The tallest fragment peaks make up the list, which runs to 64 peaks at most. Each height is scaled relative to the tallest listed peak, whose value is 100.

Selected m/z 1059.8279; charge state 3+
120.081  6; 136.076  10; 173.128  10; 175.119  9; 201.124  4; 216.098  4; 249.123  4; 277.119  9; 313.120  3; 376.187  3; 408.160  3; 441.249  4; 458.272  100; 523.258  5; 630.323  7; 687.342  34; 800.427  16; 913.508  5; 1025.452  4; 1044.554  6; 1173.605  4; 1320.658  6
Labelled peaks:
y1 175.119
y4 458.272
y6 630.323
y7 687.342
y8 800.427
y9 913.508
y10 1044.554
y11 1173.605
y12 1320.658
b2 201.124
b10 1025.452
y4-NH3 441.249
a2 173.128
SQ internal 216.098
FE-CO internal 249.123
FE internal 277.119
VFE internal 376.187
FEM internal 408.160
Imm-F 120.081
Imm-Y 136.076
Plausible peptides: {"SIEDSSPHATPEEYSQVFEMLLGGDPSVR": 0.90}
Modifications: none; Chemical formula: C137H209N35O50S; Calculated monoisotopic mass: 3176.4608 Da; Source protein: Peroxisomal carnitine O-octanoyltransferase (Crot, Q9DC50); Species: Mus musculus; Observed mass: 3176.462 Da; Order not shown by the fragments: S1-I2, E3-T10, P11-V17, G24-D25, P26-V28

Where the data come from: Source species: Mus musculus. Experimental condition: material: kidney mitochondrial membranes; genotype: wild type; health: healthy; time: age 4-5 weeks. Proteins were proteolysed with trypsin. Spectra were acquired by HCD fragmentation; the instrument was Q Exactive HF.